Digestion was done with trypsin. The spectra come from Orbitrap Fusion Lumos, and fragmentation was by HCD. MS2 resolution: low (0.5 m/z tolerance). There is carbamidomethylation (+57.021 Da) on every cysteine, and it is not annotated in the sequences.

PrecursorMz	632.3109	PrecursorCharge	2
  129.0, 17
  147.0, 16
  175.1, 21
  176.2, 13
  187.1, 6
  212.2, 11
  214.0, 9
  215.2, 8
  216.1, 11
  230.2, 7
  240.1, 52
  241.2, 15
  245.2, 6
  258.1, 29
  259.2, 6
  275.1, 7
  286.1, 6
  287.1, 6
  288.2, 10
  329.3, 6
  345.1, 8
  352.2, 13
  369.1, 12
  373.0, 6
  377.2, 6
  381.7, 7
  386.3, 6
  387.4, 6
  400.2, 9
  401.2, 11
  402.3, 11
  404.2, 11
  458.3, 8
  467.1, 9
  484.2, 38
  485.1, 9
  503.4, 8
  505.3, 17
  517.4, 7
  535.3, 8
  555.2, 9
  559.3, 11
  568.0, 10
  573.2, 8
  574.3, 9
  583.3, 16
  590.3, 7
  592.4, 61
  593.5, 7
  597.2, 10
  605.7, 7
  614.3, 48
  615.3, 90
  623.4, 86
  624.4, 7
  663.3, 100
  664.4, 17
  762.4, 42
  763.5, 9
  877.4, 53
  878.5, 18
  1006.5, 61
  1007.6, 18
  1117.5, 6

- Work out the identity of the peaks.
  147.0 is y1 +K; 404.2 is y3 +TR; 505.3 is y4 +T; 592.4 is y5 +S; 663.3 is y6 +A; 762.4 is y7 +V; 381.7 is y7^2; 877.4 is y8 +D; 1006.5 is y9 +E; 568.0 is y10^2 +Q; 258.1 is b2 +EQ; 129.0 is y1-18; 286.1 is y2-17; 386.3 is y3-18; 574.3 is y5-18; 240.1 is b2-18; 369.1 is b3-18; 484.2 is b4-18; 583.3 is b5-18; 230.2 is a2; 573.2 is a5; 623.4 is parent-18^2; 593.5 is y5 isotope; 664.4 is y6 isotope; 763.5 is y7 isotope; 878.5 is y8 isotope; 1007.6 is y9 isotope

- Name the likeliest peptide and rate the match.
  * EQEDVASTTRK (confidence 0.99)

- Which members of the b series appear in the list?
  b2.

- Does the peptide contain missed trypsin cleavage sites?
  1: after R10.

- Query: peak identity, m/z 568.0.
  m/z 568.0 corresponds to y10^2, i.e. the last 10 residues (QEDVASTTRK), charge 2+.

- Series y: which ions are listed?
  y1, y3, y4, y5, y6, y7, y8, y9 and y10.